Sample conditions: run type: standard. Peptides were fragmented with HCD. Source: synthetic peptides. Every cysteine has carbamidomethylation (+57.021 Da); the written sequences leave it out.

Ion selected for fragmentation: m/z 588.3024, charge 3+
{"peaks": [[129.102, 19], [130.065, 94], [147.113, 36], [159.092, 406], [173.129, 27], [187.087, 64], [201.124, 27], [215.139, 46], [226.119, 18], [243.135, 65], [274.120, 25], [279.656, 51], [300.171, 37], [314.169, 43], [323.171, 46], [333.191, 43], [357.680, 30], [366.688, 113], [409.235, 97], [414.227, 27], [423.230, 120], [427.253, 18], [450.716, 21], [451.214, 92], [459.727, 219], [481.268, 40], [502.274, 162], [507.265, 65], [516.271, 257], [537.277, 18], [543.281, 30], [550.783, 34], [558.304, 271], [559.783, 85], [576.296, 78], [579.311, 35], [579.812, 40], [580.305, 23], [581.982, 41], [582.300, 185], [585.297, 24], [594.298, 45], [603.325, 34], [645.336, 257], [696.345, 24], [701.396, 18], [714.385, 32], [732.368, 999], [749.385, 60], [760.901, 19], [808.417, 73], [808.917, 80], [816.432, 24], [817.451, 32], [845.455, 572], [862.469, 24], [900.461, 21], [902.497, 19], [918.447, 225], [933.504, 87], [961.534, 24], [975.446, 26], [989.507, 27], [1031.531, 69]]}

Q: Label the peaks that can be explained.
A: y_1 +K 147.113; y_2 +W 333.191; y_4 +PQ 558.304; y_4 2+ 279.656; y_5 +S 645.336; y_5 2+ 323.171; y_7 +WS 918.447; y_7 2+ 459.727; y_13 2+ 816.432; b_5 603.325; b_6 +E 732.368; b_6 2+ 366.688; b_7 +L 845.455; b_7 2+ 423.230; b_8 +W 1031.531; b_8 2+ 516.271; b_9 2+ +S 559.783; y_1-H2O 129.102; y_5-H2O 2+ 314.169; y_7-NH3 2+ 451.214; b_6-H2O 2+ 357.680; b_7-H2O 2+ 414.227; b_8-H2O 2+ 507.265; b_9-H2O 2+ 550.783; b_10-H2O 2+ 594.298; precursor-H2O 3+ 582.300; int(IT) 215.139; int(PQ) 226.119; int(EL) 243.135; int(WS) 274.120; int(LW) 300.171; Imm-W 159.092

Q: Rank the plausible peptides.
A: MTRITELWSSPQWK
Confidence in the match: secure, 99%

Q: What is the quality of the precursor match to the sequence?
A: By calculation the m/z is 588.3030, which means an error of -1.1 ppm.

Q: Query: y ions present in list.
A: y1, y2, y4, y5, y7 and y13.

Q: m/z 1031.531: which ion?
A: The annotation at m/z 1031.531 is b_8, which stands for the first 8 residues (MTRITELW), charge 1+.